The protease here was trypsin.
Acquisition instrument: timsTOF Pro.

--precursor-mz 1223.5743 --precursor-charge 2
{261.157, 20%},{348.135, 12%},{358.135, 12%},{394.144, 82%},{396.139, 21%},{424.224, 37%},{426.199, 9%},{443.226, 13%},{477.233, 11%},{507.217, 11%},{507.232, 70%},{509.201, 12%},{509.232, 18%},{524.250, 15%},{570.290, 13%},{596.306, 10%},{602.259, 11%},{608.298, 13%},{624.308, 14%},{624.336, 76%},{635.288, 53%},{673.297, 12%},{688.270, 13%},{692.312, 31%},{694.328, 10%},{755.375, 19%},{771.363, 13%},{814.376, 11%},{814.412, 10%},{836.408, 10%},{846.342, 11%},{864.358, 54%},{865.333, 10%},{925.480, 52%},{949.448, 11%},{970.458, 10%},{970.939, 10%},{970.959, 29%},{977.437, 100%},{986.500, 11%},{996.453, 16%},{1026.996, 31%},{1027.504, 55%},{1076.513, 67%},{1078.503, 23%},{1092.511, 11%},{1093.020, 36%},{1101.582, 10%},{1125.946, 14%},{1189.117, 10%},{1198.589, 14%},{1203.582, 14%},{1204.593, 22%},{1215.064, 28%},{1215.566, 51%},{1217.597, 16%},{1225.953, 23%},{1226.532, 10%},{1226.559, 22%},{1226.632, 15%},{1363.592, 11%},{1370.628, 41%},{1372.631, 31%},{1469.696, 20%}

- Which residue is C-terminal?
  It is lysine (K).

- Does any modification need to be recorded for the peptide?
  Yes; deamidation on N11.

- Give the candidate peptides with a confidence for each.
  DFMIQGGDIVN[Deamidated]GDGTGLMSIYGGK
Confidence: 90%

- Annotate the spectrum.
  261.157	y3
358.135	int(QGGD)
394.144	b3
424.224	y4
507.232	b4
624.336	y6
635.288	b5
692.312	b6
755.375	y7
846.342	b8-H2O
864.358	b8
925.480	y9
949.448	a9
970.458	y20²⁺
977.437	b9
1026.996	y21²⁺
1027.504	y21²⁺ 13C
1076.513	b10
1092.511	y22²⁺
1198.589	y12
1215.064	prec-NH3²⁺
1215.566	prec-NH3²⁺ 13C
1363.592	b13
1370.628	y14
1469.696	y15

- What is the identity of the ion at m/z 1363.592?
  Ion: b13. m/z: 1363.592. Corresponds to the first 13 residues (DFMIQGGDIVNGD), charge 1+.

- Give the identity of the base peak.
  The peak at m/z 977.437 is the ion b9, which here means the first 9 residues (DFMIQGGDI), charge 1+.